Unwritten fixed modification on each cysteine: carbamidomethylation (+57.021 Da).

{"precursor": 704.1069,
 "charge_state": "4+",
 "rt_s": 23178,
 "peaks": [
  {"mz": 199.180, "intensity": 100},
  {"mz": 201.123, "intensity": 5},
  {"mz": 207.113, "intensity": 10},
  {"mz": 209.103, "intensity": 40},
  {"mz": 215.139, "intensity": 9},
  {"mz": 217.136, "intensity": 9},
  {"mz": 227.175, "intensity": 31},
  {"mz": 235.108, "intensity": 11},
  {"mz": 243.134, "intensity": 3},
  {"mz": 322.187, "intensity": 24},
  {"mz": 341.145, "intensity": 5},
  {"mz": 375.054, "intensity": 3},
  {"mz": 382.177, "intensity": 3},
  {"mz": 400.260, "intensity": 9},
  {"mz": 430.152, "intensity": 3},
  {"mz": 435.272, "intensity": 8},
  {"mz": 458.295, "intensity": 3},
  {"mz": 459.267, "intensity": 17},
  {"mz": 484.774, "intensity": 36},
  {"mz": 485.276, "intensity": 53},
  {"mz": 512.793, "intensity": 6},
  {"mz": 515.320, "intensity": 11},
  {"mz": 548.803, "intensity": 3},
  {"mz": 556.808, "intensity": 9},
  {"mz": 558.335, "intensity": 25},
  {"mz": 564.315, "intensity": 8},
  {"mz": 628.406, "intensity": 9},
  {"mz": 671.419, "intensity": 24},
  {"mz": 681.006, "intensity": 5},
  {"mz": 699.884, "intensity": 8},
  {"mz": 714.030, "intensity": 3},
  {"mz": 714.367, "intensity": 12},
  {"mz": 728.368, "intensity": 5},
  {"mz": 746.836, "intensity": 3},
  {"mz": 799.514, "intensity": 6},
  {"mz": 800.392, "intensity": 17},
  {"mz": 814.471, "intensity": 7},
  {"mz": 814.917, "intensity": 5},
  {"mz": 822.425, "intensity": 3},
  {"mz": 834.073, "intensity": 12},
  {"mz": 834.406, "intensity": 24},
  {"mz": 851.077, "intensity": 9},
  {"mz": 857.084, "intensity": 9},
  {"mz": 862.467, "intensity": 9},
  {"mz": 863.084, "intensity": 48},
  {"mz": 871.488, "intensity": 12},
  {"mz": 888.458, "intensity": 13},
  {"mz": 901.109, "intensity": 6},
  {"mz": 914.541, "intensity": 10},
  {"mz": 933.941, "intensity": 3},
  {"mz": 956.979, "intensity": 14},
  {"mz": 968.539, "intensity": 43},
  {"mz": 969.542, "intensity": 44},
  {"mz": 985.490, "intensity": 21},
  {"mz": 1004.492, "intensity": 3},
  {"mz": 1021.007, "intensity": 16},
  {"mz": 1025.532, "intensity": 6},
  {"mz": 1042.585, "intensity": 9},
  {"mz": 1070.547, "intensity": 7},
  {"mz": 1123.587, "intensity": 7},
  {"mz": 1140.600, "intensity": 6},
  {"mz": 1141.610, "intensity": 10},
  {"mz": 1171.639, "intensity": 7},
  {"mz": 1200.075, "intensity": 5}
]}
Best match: LLSTGSDVAGHFDDNLEQDKIVGNLR
Est. probability: 0.99
Modifications: none
Molecular formula: C120H193N35O43
Calculated monoisotopic mass: 2812.3992 Da
Mass error: -0.2 ppm
Share of listed intensity explained: 49%
Source protein: FERM domain-containing protein (TRIADDRAFT_19795, B3RHY4)
Measured neutral mass: 2812.398 Da
Residues the ladder does not order: G5-D7, H11-F12, N15-L16, E17-Q18, G23-R26
What each peak is:
199.180: a(2)
201.123: internal LS
215.139: internal LE-28
227.175: b(2)
243.134: internal LE
400.260: y(7)^2
459.267: y(4)
512.793: y(9)-18^2
558.335: y(5)
671.419: y(6)
681.006: y(18)^3
699.884: y(12)^2
714.030: y(19)^3
799.514: y(7)
800.392: y(22)^3
814.917: y(14)^2
834.073: y(23)^3
834.406: y(23)^3 M+1
863.084: y(24)^3
914.541: y(8)
956.979: y(16)^2
985.490: y(17)^2
1021.007: y(18)^2
1070.547: y(19)^2
1171.639: y(10)
1200.075: y(22)^2
Probably co-isolated: AHIIEKDFSVPGGELGPTLK, 3+, precursor 703.39. Ions: b(2) 209.103, b(3) 322.187, b(4) 435.272, y(4) 458.295, y(5) 515.320, b(5) 564.315, y(6) 628.406, y(8) 814.471, y(9) 871.488, y(10) 968.539, b(10) 1140.600

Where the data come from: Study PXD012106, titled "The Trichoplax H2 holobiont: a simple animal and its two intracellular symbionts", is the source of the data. Taxon: Trichoplax sp. H2. Conditions of this sample: material: whole animals. Enzymatic digestion was performed using trypsin. Instrument and fragmentation method: Q Exactive, HCD.